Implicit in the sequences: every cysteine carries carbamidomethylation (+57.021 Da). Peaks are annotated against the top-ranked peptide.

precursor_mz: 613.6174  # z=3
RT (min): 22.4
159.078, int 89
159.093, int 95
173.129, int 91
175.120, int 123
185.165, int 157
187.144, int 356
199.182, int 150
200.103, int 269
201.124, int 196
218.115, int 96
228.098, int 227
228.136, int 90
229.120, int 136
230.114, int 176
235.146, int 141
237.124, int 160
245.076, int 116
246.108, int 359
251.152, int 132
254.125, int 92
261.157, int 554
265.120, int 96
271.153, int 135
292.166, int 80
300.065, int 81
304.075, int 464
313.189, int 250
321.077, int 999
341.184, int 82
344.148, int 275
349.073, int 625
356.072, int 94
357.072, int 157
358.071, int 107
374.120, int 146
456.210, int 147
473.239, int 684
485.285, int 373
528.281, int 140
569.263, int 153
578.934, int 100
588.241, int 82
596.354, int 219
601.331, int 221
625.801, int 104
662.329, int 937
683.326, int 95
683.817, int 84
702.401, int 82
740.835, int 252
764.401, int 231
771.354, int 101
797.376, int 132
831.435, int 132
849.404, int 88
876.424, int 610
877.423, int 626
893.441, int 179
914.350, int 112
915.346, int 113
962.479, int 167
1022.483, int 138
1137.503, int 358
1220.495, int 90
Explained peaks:
mz,ion
261.157,y2
473.239,y4
237.124,y4²⁺
601.331,y5
764.401,y6
893.441,y7
1022.483,y8
1137.503,y9
569.263,y9²⁺
625.801,y10²⁺
683.326,y11²⁺
740.835,y12²⁺
797.376,y13²⁺
246.108,b3
683.817,b12²⁺
292.166,y5-H2O²⁺
876.424,y7-NH3
228.098,b3-H2O
341.184,b4-H2O
456.210,b5-H2O
1220.495,b11-H2O
218.115,a3
344.148,int. LDD
374.120,int. DEE
877.423,y7-NH3 iso1
Possible identities:
* SGTLDDIDEEYKPDNK - confident, 99%
PTMs: none | Molecular formula: C77H119N19O33 | Theoretical neutral mass: 1837.8218 Da | Share of listed intensity explained: 43% | Cleavages seen: 11 of 15 | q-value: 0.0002 | Order taken from the database: S1-T3, P13-D14, N15-K16

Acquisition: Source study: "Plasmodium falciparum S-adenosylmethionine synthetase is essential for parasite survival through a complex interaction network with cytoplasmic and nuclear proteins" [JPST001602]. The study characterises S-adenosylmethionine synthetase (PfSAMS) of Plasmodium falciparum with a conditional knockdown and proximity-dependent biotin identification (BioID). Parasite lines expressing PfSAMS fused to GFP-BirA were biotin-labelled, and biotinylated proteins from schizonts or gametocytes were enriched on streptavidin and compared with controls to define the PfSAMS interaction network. Conditions of this sample: organism: Plasmodium falciparum; strain: NF54; extract: streptavidin pull-down of biotinylated proteins; method: nanoLC-MS/MS Orbitrap Exploris 480 DDA positive mode. The proteins underwent trypsin digestion. The technique used to fragment the peptides was HCD.